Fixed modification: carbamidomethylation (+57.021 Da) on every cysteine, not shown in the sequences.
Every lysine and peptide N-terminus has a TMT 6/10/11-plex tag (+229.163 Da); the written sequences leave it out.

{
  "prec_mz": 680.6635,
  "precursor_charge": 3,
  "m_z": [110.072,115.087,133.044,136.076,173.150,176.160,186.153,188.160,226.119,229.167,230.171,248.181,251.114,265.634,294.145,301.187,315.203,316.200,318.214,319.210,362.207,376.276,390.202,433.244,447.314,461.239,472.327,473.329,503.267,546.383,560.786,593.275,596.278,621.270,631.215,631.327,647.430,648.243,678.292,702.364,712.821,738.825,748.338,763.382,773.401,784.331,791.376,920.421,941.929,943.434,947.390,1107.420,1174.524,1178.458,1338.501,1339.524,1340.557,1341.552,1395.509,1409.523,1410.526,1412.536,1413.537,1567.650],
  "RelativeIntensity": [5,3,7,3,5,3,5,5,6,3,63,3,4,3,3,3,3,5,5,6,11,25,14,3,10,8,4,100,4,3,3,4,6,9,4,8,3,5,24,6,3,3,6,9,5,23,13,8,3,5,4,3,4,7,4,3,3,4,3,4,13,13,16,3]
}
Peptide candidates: {"CACGIERN(deam)CTDPK": 0.99}
Mods: deamidation on N8
Calculated monoisotopic mass: 2038.9640 Da
Bond coverage: 9 of 12
Source protein: Contactin-associated protein-like 2 (Cntnap2, Q9CPW0)
Neutral mass: 2038.969 Da
Stretches of unproven order: R7-N8, C9-D11
Peak labels:
133.044 → immonium C(cam)
230.171 → whole tag
362.207 → a1
376.276 → y1
390.202 → b1
433.244 → a2
461.239 → b2
473.329 → y2
560.786 → y7^2+
593.275 → a3
596.278 → b8^2+
621.270 → b3
678.292 → b4
763.382 → a5
784.331 → b11^2+
791.376 → b5
920.421 → b6
1174.524 → b8-17
1567.650 → b11

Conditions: This one is from Mus musculus. Sample details: strain: C57BL/6J; material: pancreatic islets.